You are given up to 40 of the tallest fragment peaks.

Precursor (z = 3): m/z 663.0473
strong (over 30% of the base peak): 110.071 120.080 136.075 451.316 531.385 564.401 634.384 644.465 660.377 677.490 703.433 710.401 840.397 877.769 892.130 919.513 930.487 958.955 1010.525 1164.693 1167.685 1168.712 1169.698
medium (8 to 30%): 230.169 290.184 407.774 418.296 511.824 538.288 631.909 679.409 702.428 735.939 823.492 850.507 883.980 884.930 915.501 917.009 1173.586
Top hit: (tmtpro)-AVLDFC(cam)YHLLK(tmtpro) [99%]
Chemical formula: C81[13C]14H149N17[15N]4O22S; Calculated monoisotopic mass: 1986.1258 Da; Mass error: -2.9 ppm; Bonds covered: 7 of 10; Protein match: Cytoplasmic FMR1-interacting protein 1 (CYFIP1, Q7L576); Position in protein: 1175-1185; Observed mass: 1986.120 Da; Cleavage: one end was not made by the enzyme
Identified fragments:
110.071: imm(H)
120.080: imm(F)
136.075: imm(Y)
407.774: y4(2+)
451.316: y1
564.401: y2
677.490: y3
703.433: b4
850.507: b5
1010.525: b6
1173.586: b7

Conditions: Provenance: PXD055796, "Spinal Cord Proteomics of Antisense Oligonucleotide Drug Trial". The biological material was derived from Homo sapiens. Conditions of this sample: run type: fraction series; material: spinal cord tissue; extract: high-pH reversed-phase peptide fraction; fraction: 28. The proteins had been digested by trypsin. Instrument: Orbitrap Astral (fragmentation by HCD).